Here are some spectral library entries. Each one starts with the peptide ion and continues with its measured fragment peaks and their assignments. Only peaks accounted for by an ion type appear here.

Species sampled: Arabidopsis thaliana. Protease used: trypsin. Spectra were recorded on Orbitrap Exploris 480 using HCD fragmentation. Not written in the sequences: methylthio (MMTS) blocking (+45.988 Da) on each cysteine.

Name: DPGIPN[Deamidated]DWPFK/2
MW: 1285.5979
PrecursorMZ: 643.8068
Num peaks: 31
120.081 5 immonium F
129.103 4 y1-H2O
130.087 3 y1-NH3
147.113 6 y1
155.082 7 int. PG
159.092 5 immonium W
185.093 12 a2
195.077 3 b2-H2O
213.088 44 b2
217.134 3 int. PF-CO
245.129 5 int. PF
252.099 14 b3-H2O
268.167 3 int. PGI
270.109 100 b3
294.182 4 y2
328.115 12 int. PN[Deamidated]D
355.199 23 a4
373.225 3 y3-H2O
383.194 8 b4
391.235 44 y3
452.715 3 y7^2
514.195 7 int. PN[Deamidated]DW
559.305 1 y4-H2O
577.315 17 y4
611.247 5 int. PN[Deamidated]DWP
692.343 9 y5
758.316 2 int. PN[Deamidated]DWPF
807.370 4 y6
886.410 2 y7-H2O
904.423 80 y7
1074.528 4 y9
Confidence: 99%

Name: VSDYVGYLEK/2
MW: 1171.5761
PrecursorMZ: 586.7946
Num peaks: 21
129.102 27 y1-H2O
130.087 16 y1-NH3
136.076 75 immonium Y
147.113 31 y1
159.113 64 a2
187.108 51 b2
258.145 28 y2-H2O
276.156 28 y2
284.124 28 b3-H2O
302.136 38 b3
320.161 15 int. YVG
366.130 23 int. SDY
389.241 46 y3
433.244 15 int. VGYL
435.190 16 int. DYVG
552.305 17 y4
609.326 97 y5
708.395 60 y6
871.459 52 y7
986.484 64 y8
1073.518 100 y9
Confidence: 99%

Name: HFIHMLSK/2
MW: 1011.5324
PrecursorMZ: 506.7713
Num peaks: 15
120.081 46 immonium F
129.103 93 y1-H2O
130.087 42 y1-NH3
147.113 67 y1
216.135 25 y2-H2O
234.145 100 y2
285.136 10 b2
347.230 33 y3
382.192 24 int. IHM
398.219 27 b3
478.271 28 y4
529.260 13 int. FIHM
615.329 38 y5
728.415 23 y6
875.482 30 y7
Confidence: 99%